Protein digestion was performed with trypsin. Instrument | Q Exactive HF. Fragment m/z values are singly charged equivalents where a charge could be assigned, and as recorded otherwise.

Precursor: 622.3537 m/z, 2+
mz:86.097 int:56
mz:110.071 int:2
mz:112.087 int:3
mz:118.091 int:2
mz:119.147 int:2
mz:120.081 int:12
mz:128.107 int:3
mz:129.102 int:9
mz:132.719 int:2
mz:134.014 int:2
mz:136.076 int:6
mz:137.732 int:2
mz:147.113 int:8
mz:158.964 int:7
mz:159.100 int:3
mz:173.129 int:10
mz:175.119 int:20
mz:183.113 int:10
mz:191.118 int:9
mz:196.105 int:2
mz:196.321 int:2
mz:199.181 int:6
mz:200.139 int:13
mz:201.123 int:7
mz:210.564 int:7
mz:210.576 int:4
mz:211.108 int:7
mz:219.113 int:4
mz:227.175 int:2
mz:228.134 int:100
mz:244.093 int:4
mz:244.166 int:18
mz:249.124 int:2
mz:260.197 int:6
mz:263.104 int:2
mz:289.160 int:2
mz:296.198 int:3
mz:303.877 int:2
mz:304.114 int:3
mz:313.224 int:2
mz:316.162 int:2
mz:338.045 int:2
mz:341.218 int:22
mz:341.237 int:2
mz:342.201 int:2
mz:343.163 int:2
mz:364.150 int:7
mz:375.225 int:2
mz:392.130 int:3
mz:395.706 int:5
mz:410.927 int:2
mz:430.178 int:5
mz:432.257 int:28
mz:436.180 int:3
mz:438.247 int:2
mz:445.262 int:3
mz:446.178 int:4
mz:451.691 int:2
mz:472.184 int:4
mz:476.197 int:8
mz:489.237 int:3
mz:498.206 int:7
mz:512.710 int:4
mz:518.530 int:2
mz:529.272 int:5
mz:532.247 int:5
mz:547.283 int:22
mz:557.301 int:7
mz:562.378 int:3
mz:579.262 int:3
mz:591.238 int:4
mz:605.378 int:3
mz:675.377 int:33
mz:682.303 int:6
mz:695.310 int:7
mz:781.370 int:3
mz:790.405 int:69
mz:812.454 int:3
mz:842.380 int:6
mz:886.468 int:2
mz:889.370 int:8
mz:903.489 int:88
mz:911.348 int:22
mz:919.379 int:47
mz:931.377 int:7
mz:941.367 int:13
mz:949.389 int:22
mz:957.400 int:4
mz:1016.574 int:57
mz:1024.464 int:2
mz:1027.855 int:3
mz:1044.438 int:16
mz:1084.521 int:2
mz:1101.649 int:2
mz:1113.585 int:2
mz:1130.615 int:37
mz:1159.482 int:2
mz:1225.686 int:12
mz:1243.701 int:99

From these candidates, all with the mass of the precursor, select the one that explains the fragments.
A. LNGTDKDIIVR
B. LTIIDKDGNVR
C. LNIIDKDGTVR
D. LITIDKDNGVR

LNIIDKDGTVR, labeled C.

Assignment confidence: 0.99
Marked peaks: {"86.097": "imm. L/I", "112.087": "imm. R-NH3", "173.129": "internal TV-CO", "175.119": "y1", "183.113": "internal TV-H2O", "199.181": "internal II-CO", "200.139": "a2", "201.123": "internal TV", "211.108": "b2-NH3", "227.175": "internal II", "228.134": "b2", "313.224": "a3", "341.218": "b3", "342.201": "internal IID", "395.706": "y7(2+)", "432.257": "y4", "529.272": "y5-H2O", "547.283": "y5", "557.301": "y10-NH3(2+)", "675.377": "y6", "790.405": "y7", "812.454": "b7", "886.468": "y8-NH3", "903.489": "y8", "1016.574": "y9", "1113.585": "y10-NH3", "1130.615": "y10", "1243.701": "precursor"}